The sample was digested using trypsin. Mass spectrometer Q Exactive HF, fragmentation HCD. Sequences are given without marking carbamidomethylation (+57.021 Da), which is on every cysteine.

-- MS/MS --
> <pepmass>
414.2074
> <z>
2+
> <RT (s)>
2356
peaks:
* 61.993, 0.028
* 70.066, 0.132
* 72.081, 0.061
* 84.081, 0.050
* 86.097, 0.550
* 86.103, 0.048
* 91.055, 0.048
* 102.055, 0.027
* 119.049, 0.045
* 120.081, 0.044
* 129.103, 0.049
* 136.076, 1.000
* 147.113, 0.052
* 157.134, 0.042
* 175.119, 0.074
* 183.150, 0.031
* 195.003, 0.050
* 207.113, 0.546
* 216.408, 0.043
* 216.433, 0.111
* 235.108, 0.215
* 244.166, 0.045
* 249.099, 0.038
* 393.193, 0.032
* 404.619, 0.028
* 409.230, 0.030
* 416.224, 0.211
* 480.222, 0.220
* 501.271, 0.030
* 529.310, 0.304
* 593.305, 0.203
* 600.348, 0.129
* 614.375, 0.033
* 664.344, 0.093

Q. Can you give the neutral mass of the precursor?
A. Using (m/z − 1.00728) × 2, the mass is 826.400 Da.

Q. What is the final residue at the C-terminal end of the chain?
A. Arginine, i.e. R.

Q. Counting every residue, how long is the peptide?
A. Its length is 7 residues.

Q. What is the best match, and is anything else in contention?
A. YAISM[+15.9949]AR
Certainty: very strong, 99%

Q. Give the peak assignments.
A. imm(L/I) at 86.097, imm(Y) at 136.076, y(1)+ at 175.119, a(2)+ at 207.113, b(2)+ at 235.108, y(3)+ at 393.193, y(4)-CH4SO+ at 416.224, y(4)+ at 480.222, y(5)-CH4SO+ at 529.310, y(5)+ at 593.305, y(6)-CH4SO+ at 600.348, y(6)+ at 664.344

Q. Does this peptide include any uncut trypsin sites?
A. Missed sites: 0.

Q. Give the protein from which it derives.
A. Plastin-2 (LCP1, P13796), residues 585 to 591.

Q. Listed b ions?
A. b2.

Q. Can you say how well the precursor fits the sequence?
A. Error -0.6 ppm vs. calculated m/z 414.2076.